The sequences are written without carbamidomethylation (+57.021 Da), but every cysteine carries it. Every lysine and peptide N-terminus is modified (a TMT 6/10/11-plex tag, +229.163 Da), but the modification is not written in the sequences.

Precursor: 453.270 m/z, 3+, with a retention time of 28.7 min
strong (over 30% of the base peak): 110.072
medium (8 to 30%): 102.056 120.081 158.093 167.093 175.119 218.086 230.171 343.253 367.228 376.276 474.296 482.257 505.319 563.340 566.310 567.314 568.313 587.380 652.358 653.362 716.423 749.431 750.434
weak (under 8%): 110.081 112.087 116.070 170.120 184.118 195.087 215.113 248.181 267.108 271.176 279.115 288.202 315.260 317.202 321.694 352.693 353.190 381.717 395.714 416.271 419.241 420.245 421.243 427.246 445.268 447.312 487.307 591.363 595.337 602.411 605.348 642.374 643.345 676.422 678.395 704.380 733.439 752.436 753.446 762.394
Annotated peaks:
y1 +K: 376.28
y2 +E: 505.32
y3 +H: 642.37
y3^2: 321.69
b1 +L: 343.25
b2 +M: 474.30
b3 +L: 587.38
b4 +E: 716.42
b5^2 +H: 427.25
y2-H2O: 487.31
a1: 315.26
imm E: 102.06
imm H: 110.07
whole tag: 230.17
Top candidate: LMLEHEK
Reliability: 99%
Could also be: none found
Modifications: only the fixed ones; Calculated mass: 1356.7841 Da; Explained intensity: 40%; Backbone bonds with an ion: 6 of 6; Residues the ladder does not order: none

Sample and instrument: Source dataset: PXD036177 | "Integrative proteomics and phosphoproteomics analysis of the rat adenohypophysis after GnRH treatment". The analysed material came from Rattus norvegicus. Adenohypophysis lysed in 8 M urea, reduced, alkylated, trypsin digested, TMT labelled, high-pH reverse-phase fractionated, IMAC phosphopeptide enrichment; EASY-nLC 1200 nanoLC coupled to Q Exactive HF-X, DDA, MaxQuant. Experimental condition: material: adenohypophysis; multiplexed conditions: negative control and GnRH (gonadorelin) treated. Digest: trypsin. Fragmentation type: HCD.